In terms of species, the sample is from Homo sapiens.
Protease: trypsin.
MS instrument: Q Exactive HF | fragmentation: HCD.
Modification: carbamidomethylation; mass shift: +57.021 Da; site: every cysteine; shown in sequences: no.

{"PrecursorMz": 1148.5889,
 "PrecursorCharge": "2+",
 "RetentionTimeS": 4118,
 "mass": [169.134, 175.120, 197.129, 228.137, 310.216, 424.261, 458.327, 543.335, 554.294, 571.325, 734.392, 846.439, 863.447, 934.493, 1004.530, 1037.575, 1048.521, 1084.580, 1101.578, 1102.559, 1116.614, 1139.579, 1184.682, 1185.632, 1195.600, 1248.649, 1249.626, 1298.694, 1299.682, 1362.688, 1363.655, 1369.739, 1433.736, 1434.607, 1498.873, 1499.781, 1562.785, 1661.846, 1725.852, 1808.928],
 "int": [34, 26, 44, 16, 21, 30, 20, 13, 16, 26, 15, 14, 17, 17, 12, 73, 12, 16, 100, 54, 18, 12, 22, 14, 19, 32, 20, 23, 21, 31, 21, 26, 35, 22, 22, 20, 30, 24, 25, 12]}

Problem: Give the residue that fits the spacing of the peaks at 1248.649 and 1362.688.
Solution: That is a gap of 114.039, so it matches asparagine (N) (residue mass 114.043).

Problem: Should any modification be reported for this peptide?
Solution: Yes. To report: oxidation on M15.

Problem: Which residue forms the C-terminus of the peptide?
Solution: Arginine, symbol R.

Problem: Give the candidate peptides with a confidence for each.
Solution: {"PVLNFYEANFPANVM(ox)DVIAR": 0.99}

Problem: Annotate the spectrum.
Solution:
| m/z | ion |
|---|---|
| 169.134 | a_2 |
| 175.120 | y_1 |
| 197.129 | b_2 |
| 228.137 | int LN |
| 310.216 | b_3 |
| 424.261 | b_4 |
| 543.335 | a_5 |
| 554.294 | b_5-NH3 |
| 571.325 | b_5 |
| 734.392 | b_6 |
| 863.447 | b_7 |
| 934.493 | b_8 |
| 1004.530 | y_9 |
| 1048.521 | b_9 |
| 1101.578 | y_10 |
| 1139.579 | prec-H2O^2 |
| 1195.600 | b_10 |
| 1248.649 | y_11 |
| 1298.694 | y_12-CH4SO |
| 1362.688 | y_12 |
| 1363.655 | b_12 |
| 1369.739 | y_13-CH4SO |
| 1433.736 | y_13 |
| 1562.785 | y_14 |
| 1661.846 | y_15-CH4SO |
| 1725.852 | y_15 |

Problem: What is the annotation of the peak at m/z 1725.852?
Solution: That peak, m/z 1725.852, is y_15: the last 15 residues (YEANFPANVMDVIAR), charge 1+.

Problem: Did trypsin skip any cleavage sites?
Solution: Zero.

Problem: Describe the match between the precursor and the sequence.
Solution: m/z calculated: 1148.5752. Resulting error: +12.0 ppm.

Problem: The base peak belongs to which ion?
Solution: You are looking at y_10 at m/z 1101.578, which corresponds to the last 10 residues (PANVMDVIAR), charge 1+.